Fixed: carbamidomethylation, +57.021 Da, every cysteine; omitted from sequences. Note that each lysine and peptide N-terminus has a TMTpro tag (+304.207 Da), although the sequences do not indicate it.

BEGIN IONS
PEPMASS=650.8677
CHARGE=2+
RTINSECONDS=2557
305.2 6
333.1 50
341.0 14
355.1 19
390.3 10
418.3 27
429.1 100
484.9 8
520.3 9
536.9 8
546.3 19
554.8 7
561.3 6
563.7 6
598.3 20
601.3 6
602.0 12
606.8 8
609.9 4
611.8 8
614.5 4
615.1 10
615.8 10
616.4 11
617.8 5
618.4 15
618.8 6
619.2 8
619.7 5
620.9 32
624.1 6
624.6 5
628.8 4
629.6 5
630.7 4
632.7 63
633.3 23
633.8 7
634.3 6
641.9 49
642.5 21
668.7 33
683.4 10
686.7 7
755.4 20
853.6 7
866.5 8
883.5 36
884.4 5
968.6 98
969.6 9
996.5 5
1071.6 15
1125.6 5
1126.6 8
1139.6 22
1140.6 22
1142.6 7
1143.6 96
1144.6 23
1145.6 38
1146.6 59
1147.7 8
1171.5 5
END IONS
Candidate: IQHGLDASR
Confidence: near certain
Close rivals: n/a
Formula: C49[13C]7H94N16[15N]2O17
Calculated monoisotopic mass: 1299.7220 Da
Precursor mass error: -0.9 ppm
Intensity explained: 33%
Cleavages seen: 8 of 8
Protein: MutT-like protein (KY5_2559c, A0A291Q7V8)
Protein positions: 143-151
Organism: Streptomyces formicae
Order not fixed by the main ion series: none
Fragment assignments: y3 at 333.1, a1 at 390.3, b1 at 418.3, b7^2 at 520.3, b2 at 546.3, y5 at 561.3, y6-NH3 at 601.3, y6 at 618.4, prec-H2O^2 at 641.9, b3 at 683.4, y7 at 755.4, b5 at 853.6, y8-NH3 at 866.5, y8 at 883.5, y8+i at 884.4, b6 at 968.6, b6+i at 969.6, b8 at 1126.6

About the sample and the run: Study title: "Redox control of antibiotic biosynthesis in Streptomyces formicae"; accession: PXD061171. Sample from Streptomyces formicae. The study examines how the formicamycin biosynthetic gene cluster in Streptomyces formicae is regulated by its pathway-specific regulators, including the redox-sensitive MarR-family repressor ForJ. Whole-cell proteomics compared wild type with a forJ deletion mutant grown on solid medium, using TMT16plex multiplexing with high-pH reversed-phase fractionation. Sample conditions: material: whole-cell biomass; medium: SFM agar; time: 5 days growth. The digestion used trypsin. MS/MS on Orbitrap Eclipse, fragmentation by CID. Fragment masses are of low resolution, good to about 0.5 m/z.